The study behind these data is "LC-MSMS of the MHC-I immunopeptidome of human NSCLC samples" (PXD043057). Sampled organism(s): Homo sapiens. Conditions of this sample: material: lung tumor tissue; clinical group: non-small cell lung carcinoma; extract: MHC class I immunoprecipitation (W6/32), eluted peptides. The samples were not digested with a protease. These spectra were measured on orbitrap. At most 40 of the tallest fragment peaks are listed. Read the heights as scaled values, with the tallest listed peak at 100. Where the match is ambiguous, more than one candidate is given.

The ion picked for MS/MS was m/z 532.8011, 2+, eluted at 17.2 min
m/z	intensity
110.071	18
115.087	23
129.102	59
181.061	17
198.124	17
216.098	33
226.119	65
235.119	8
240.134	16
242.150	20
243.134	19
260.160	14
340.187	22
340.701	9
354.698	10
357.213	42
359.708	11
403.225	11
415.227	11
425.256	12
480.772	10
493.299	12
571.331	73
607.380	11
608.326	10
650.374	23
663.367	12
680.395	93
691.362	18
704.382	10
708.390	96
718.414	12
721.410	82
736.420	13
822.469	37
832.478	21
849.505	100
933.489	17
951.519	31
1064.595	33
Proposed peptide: SQKARHPQL (confidence 99%)
Chemical formula: C45H77N17O13
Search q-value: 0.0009
Protein: Casein kinase I isoform alpha (CSNK1A1, P48729)
Location: 49-57
Taxon: Homo sapiens
Residues whose order the peaks leave open: S1-Q2, Q8-L9
Ion assignments: 849.505 y7 | 708.390 b6 | 680.395 a6 | 721.410 y6 | 571.331 b5 | 226.119 internal PQ | 357.213 y3 | 216.098 b2 | 1064.595 prec | 650.374 y5 | 340.187 y3-NH3 | 832.478 y7-NH3 | 242.150 y2-H2O | 243.134 y2-NH3 | 110.071 Imm-H | 691.362 b6-NH3 | 198.124 internal PQ-CO | 260.160 y2 | 493.299 internal KARH | 425.256 y7^2+ | 415.227 b4 | 403.225 b7^2+ | 704.382 y6-NH3 | 480.772 y8-NH3^2+ | 354.698 b6^2+ | 235.119 internal HP